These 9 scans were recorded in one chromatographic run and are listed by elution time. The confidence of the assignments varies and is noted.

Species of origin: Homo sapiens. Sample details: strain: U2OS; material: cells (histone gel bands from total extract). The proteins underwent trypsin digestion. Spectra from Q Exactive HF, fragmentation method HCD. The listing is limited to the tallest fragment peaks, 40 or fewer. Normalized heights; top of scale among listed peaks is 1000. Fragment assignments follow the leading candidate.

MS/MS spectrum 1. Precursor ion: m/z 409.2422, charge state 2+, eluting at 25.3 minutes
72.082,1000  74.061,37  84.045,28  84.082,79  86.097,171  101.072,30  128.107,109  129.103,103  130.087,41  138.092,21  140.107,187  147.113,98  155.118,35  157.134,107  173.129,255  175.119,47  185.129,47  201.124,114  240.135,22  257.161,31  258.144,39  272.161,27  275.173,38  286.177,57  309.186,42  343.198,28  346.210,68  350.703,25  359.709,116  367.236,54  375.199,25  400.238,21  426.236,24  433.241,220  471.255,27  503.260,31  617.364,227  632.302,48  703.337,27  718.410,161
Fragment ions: 147.113 = y1, 275.173 = y2, 346.210 = y3, 433.241 = y4, 617.364 = y5, 309.186 = y5(2+), 718.410 = y6, 359.709 = y6(2+), 201.124 = b2, 272.161 = b5(2+), 129.103 = y1-H2O, 130.087 = y1-NH3, 257.161 = y2-H2O, 258.144 = y2-NH3, 350.703 = y6-H2O(2+), 367.236 = b3-H2O, 173.129 = a2, 400.238 = prec-H2O(2+), 286.177 = internal TK[Propionyl], 343.198 = internal K[Propionyl]SA, 471.255 = internal K[Propionyl]SAQ, 72.082 = Imm-V, 74.061 = Imm-T, 84.045 = Imm-Q-NH3, 84.082 = Imm-K-NH3, 101.072 = Imm-Q
Best candidate: VTK[Propionyl]SAQK (0.90)
Modified residues: propionylation on K3 | Chemical formula: C35H64N10O12 | Mass error: -0.8 ppm | Explained intensity: 77% | Residues whose order the peaks leave open: none

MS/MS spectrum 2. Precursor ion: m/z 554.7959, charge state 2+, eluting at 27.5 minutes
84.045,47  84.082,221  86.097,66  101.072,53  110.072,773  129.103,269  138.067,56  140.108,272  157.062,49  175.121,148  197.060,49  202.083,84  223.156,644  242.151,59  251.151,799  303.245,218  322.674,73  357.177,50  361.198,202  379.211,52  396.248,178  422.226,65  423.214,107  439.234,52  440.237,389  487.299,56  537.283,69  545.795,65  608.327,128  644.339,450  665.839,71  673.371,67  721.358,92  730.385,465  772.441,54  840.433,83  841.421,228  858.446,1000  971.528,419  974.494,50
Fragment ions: 175.121 = y1, 487.299 = y3, 673.371 = y5, 730.385 = y6, 858.446 = y7, 971.528 = y8, 251.151 = b2, 379.211 = b3, 357.177 = y6-NH3(2+), 840.433 = y7-H2O, 841.421 = y7-NH3, 361.198 = b3-H2O, 223.156 = a2, 545.795 = prec-H2O(2+), 242.151 = internal LQ, 84.045 = Imm-E-H2O, 86.097 = Imm-L/I, 101.072 = Imm-Q, 110.072 = Imm-H
Best candidate: HLQGGEK[Propionyl]QR (0.90)
Modified residues: propionylation on K7 | Chemical formula: C46H77N17O15 | Mass error: -1.1 ppm | Explained intensity: 64% | Residues whose order the peaks leave open: G5-E6, K7-Q8

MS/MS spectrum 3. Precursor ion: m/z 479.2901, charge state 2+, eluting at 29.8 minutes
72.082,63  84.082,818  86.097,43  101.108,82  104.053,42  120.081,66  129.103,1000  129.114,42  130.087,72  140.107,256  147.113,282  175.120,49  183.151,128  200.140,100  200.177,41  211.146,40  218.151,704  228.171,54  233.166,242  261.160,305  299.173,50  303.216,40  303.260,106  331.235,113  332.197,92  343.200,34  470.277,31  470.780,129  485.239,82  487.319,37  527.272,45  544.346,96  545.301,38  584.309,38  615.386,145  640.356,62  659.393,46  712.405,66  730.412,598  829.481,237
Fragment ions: 147.113 = y1, 487.319 = y4, 544.346 = y5, 615.386 = y6, 730.412 = y7, 829.481 = y8, 228.171 = b2, 343.200 = b3, 712.405 = b7, 129.103 = y1-H2O, 130.087 = y1-NH3, 211.146 = b2-NH3, 101.108 = a1, 200.177 = a2, 470.780 = prec-NH3(2+), 299.173 = internal GGK[Propionyl], 72.082 = Imm-V, 84.082 = Imm-K-NH3
Best candidate: KVDAGGK[Propionyl]VK (0.85) or something unlisted (0.15)
Modified residues: propionylation on K7 | Chemical formula: C42H76N12O13 | Mass error: +0.2 ppm | Explained intensity: 59% | Residues whose order the peaks leave open: G6-K7

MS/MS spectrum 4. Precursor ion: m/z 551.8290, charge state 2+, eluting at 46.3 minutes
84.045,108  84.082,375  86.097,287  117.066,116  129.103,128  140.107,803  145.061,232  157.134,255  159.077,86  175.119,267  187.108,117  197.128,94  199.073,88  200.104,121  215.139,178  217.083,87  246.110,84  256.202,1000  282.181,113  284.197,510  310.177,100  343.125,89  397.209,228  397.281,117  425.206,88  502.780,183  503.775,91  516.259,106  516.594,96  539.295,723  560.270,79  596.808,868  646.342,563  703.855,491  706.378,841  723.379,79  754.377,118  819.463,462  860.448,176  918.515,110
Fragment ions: 310.177 = y2, 425.206 = y3, 706.378 = y5, 819.463 = y6, 284.197 = b2, 397.281 = b3, 129.103 = y1-H2O, 157.134 = a1, 256.202 = a2, 397.209 = internal PK[Propionyl]D, 560.270 = internal PK[Propionyl]DY, 84.082 = Imm-K-NH3, 86.097 = Imm-L/I
Best candidate: K[Propionyl]VIPK[Propionyl]DYK (0.90)
Modified residues: propionylation on K1 and propionylation on K5 | Chemical formula: C53H87N11O14 | Mass error: +0.0 ppm | Explained intensity: 42% | Residues whose order the peaks leave open: K1-V2, P4-K5, Y7-K8

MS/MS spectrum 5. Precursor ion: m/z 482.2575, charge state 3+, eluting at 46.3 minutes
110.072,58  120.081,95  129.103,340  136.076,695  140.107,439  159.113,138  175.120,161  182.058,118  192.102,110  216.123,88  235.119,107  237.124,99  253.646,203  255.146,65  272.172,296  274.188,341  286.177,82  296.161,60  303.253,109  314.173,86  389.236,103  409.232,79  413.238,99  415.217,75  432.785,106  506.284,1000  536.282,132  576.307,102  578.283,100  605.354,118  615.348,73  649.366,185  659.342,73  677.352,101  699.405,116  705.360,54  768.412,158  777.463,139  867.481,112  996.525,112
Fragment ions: 175.120 = y1, 272.172 = y2, 409.232 = y3, 506.284 = y4, 253.646 = y4(2+), 605.354 = y5, 768.412 = y6, 867.481 = y7, 996.525 = y8, 578.283 = b4, 677.352 = b5, 255.146 = y2-NH3, 659.342 = b5-H2O, 237.124 = a2, 235.119 = internal PH, 286.177 = internal TK[Propionyl], 296.161 = internal K[Propionyl]E-H2O, 314.173 = internal K[Propionyl]E, 413.238 = internal K[Propionyl]EV, 415.217 = internal TK[Propionyl]E, 576.307 = internal K[Propionyl]EVY, 110.072 = Imm-H, 136.076 = Imm-Y
Best candidate: YTK[Propionyl]EVYVPHPR (0.65) or something unlisted (0.35)

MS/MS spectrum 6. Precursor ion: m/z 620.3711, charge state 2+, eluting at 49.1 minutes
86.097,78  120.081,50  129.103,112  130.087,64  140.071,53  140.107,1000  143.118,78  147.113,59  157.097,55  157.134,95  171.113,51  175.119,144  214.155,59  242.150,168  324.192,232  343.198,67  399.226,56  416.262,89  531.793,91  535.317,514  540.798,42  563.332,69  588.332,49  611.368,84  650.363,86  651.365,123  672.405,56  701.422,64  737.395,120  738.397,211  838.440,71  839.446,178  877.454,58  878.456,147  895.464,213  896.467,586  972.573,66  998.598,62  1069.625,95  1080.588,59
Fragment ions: 147.113 = y1, 588.332 = y5, 701.422 = y6, 972.573 = y8, 1069.625 = y9, 535.317 = y9(2+), 171.113 = b2, 129.103 = y1-H2O, 130.087 = y1-NH3, 143.118 = a2, 611.368 = prec-H2O(2+), 86.097 = Imm-L/I
Best candidate: VAPSK[Propionyl]LEALQK (0.90)
Modified residues: propionylation on K5 | Chemical formula: C56H98N14O17 | Mass error: +3.4 ppm | Explained intensity: 24% | Residues whose order the peaks leave open: V1-A2, S4-K5, E7-Q10

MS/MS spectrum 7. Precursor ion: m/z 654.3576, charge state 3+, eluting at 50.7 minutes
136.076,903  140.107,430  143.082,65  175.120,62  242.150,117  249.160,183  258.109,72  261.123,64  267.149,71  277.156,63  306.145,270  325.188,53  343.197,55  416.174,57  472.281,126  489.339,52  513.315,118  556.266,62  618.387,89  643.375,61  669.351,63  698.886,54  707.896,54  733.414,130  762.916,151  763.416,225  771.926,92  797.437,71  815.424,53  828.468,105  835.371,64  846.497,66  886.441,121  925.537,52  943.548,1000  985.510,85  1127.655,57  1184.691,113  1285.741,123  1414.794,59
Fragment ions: 489.339 = y4, 618.387 = y5, 733.414 = y6, 846.497 = y7, 943.548 = y8, 472.281 = y8(2+), 1184.691 = y10, 1285.741 = y11, 643.375 = y11(2+), 1414.794 = y12, 707.896 = y12(2+), 771.926 = y13(2+), 828.468 = y14(2+), 143.082 = b2, 306.145 = b3, 925.537 = y8-H2O, 698.886 = y12-H2O(2+), 762.916 = y13-H2O(2+), 763.416 = y13-NH3(2+), 242.150 = internal LQ, 249.160 = internal YL-CO, 258.109 = internal QE, 277.156 = internal YL, 325.188 = internal TGK[Propionyl]-H2O, 343.197 = internal TGK[Propionyl], 556.266 = internal PLDET, 669.351 = internal PLDETL, 136.076 = Imm-Y
Best candidate: AAYLQETGK[Propionyl]PLDETLKK (0.90)
Modified residues: propionylation on K9 | Chemical formula: C88H145N21O29 | Mass error: -0.4 ppm | Explained intensity: 78% | Residues whose order the peaks leave open: G8-K9, T14-K17

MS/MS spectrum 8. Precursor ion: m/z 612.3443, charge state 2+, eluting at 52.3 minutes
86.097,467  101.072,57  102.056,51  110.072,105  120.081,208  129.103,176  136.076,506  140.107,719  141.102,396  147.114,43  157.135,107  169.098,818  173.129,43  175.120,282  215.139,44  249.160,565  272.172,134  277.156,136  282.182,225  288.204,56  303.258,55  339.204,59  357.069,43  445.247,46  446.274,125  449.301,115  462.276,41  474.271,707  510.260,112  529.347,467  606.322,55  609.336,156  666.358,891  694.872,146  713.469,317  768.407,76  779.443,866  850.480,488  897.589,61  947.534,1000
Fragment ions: 175.120 = y1, 446.274 = y3, 609.336 = y4, 666.358 = y5, 779.443 = y6, 850.480 = y7, 947.534 = y8, 474.271 = y8(2+), 277.156 = b2, 445.247 = b4, 249.160 = a2, 141.102 = internal PA-CO, 169.098 = internal PA, 282.182 = internal LPA, 339.204 = internal PALG, 86.097 = Imm-L/I, 136.076 = Imm-Y
Best candidate: YLPALGYSK[Propionyl]R (0.90)
Modified residues: propionylation on K9 | Chemical formula: C58H90N14O15 | Mass error: +2.5 ppm | Explained intensity: 71% | Residues whose order the peaks leave open: Y1-L2, S8-K9

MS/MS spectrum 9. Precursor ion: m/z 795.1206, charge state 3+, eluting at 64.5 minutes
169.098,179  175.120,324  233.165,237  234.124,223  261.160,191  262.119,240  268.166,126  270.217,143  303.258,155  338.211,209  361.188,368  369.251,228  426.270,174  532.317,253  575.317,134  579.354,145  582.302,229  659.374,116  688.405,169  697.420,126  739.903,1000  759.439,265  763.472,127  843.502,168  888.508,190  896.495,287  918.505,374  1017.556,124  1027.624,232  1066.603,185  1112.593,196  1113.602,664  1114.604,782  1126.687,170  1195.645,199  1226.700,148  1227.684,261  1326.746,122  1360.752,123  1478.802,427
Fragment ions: 175.120 = y1, 575.317 = y5, 688.405 = y6, 759.439 = y7, 896.495 = y8, 1066.603 = y10, 1195.645 = y11, 1478.802 = y14, 739.903 = y14(2+), 888.508 = y16(2+), 261.160 = b2, 659.374 = b10(2+), 233.165 = a2, 532.317 = internal YK[Propionyl]K[Propionyl]
Best candidate: FLYK[Propionyl]K[Propionyl]LPSVEGLHAIVVSDR (0.85) or something unlisted (0.15)
Modified residues: propionylation on K4 and propionylation on K5 | Chemical formula: C112H179N27O30 | Mass error: +3.7 ppm | Explained intensity: 40% | Residues whose order the peaks leave open: F1-L2, Y3-K4, K5-L6, P7-V9, G11-L12, V16-D19